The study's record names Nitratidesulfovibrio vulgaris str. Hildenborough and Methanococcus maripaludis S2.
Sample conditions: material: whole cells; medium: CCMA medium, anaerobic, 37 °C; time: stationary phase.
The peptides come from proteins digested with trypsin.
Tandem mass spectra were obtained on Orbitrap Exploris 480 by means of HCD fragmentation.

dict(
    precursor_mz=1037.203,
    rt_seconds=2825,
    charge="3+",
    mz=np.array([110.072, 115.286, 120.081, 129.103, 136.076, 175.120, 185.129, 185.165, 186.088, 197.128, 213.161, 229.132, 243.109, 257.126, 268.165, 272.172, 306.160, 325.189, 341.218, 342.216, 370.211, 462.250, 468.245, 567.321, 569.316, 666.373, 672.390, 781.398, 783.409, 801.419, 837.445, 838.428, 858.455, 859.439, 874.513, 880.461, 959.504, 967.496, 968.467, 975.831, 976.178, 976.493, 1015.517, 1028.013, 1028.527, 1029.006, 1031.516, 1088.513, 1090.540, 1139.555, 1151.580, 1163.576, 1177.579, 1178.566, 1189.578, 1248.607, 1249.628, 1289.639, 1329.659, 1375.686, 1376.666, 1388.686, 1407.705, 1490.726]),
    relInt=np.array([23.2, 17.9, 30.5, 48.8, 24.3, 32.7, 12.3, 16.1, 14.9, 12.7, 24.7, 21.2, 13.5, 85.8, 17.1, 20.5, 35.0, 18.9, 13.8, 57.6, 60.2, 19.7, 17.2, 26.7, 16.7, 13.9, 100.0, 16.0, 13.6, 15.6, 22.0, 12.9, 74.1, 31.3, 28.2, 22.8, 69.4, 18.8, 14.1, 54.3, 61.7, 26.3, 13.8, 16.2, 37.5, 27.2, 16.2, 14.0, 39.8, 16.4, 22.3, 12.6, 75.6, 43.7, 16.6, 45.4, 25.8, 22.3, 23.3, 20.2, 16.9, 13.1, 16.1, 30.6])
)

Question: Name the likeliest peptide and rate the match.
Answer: AGGAIPVDGVVVDGEALVNQASMTGEPLGVMR (near certain, 99%)

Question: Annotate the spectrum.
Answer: y1 = 175.120 | y2 = 306.160 | y4 = 462.250 | y6 = 672.390 | y7 = 801.419 | y8 = 858.455 | y9 = 959.504 | y10 = 1090.540 | y11 = 1177.579 | y12 = 1248.607 | y13 = 1376.666 | y14 = 1490.726 | b3 = 186.088 | b4 = 257.126 | b5 = 370.211 | b10 = 837.445 | b16 = 1407.705 | y7-H2O = 783.409 | y20-H2O(2+) = 1029.006 | a4 = 229.132 | a5 = 342.216 | prec-NH3(3+) = 1031.516 | internal AI = 185.129 | internal LV-CO = 185.165 | internal PV = 197.128 | internal LV = 213.161 | internal NQ = 243.109 | internal PLG = 268.165 | internal PVDGV = 468.245

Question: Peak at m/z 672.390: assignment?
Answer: The identity of the m/z 672.390 peak is y6: the last 6 residues (PLGVMR), charge 1+.

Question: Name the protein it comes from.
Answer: P-type Zn(2+) transporter (DVU_3332, Q725U3, Nitratidesulfovibrio vulgaris), residues 129 to 160.